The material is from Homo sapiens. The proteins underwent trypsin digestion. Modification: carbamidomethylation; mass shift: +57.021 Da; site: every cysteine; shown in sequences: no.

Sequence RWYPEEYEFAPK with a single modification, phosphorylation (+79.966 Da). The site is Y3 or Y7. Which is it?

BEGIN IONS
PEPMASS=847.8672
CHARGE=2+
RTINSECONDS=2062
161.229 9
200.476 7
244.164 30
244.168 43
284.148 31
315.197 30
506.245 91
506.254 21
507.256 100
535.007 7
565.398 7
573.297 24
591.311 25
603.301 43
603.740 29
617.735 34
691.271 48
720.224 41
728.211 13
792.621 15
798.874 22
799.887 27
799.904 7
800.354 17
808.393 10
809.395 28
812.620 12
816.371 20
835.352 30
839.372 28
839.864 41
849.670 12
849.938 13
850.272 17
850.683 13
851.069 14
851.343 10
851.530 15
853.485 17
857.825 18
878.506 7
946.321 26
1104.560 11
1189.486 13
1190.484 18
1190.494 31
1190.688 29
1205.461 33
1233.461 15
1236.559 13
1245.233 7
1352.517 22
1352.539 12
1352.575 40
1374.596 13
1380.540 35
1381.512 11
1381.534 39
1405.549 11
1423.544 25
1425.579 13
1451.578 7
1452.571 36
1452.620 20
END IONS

ion(s): b3 at 506.254, b4 at 603.301 and y9 at 1189.486 | fits: Y7 | does not fit: Y3. The residue carrying it is Y7: RWYPEEY[+79.9663]EFAPK.

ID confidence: 99%
Labelled peaks: 244.164 -> y2, 315.197 -> y3, 506.254 -> b3, 573.297 -> y5-H2O, 591.311 -> y5, 603.301 -> b4, 798.874 -> p-H3PO4²⁺, 1189.486 -> y9, 1190.484 -> y9 13C, 1205.461 -> a8, 1233.461 -> b8, 1352.539 -> y10, 1380.540 -> b9, 1381.534 -> b9 13C, 1451.578 -> b10